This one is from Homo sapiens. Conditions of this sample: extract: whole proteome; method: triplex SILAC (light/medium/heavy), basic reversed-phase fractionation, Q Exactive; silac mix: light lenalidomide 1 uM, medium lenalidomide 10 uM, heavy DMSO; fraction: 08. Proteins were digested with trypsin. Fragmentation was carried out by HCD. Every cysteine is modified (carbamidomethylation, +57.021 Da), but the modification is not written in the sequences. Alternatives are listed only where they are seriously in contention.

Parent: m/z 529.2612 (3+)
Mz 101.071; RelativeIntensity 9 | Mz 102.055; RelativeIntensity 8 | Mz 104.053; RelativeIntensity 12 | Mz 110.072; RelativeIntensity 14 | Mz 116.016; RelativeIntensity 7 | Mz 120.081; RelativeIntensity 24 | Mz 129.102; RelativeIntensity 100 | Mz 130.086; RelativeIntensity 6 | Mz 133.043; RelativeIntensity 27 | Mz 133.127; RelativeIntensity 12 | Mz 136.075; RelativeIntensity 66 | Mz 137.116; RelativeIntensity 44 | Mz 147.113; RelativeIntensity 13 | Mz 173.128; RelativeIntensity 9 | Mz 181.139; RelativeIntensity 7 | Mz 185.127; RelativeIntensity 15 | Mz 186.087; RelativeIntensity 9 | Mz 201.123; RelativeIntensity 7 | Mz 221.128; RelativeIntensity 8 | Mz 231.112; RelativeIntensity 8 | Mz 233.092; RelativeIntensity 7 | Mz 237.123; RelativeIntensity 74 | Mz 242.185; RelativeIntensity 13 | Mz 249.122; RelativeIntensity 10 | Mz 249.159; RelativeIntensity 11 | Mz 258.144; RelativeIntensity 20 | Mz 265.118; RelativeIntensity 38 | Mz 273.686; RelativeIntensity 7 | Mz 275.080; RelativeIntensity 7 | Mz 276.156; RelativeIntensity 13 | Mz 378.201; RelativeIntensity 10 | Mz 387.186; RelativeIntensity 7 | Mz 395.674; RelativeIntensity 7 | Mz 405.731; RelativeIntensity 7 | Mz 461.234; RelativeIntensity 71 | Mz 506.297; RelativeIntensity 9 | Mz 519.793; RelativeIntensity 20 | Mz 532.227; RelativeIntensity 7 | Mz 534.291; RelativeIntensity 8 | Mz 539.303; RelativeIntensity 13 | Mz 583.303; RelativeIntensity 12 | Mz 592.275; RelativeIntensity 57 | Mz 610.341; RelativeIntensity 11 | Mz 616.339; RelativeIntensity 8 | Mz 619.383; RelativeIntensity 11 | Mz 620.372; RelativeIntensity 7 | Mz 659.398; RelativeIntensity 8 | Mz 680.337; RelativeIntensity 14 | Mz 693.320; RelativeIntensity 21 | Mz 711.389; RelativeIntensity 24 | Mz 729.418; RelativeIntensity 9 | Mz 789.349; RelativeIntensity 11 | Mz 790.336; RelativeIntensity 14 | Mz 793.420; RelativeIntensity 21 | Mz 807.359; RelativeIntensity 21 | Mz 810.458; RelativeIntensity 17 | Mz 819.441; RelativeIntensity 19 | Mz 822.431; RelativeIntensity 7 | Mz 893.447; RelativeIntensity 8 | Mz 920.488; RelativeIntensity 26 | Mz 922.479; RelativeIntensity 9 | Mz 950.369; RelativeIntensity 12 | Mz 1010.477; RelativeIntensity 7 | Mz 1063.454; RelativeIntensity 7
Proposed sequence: LKTYLCNTMGQEK
Match confidence: 99%
Competing matches: -
Modifications: only the fixed ones
Chemical formula: C67H112N18O22S2
Calculated mass: 1584.7640 Da
Precursor error: -1.4 ppm
Organism: Homo sapiens
Residues the ladder does not order: L1-K2, T3-Y4, G10-Q11
What each peak is:
mz,ion
147.11,y1+
276.16,y2+
461.23,y4+
592.28,y5+
693.32,y6+
807.36,y7+
242.19,b2+
506.30,b4+
619.38,b5+
893.45,b7+
129.10,y1-H2O+
130.09,y1-NH3+
258.14,y2-H2O+
387.19,y3-NH3+
789.35,y7-H2O+
790.34,y7-NH3+
395.67,y7-NH3++
950.37,y8-NH3+
1063.45,y9-NH3+
532.23,y9-NH3++
378.20,int TYL
101.07,imm(Q)
102.06,imm(E)
104.05,imm(M)
133.04,imm(C(cam))
136.08,imm(Y)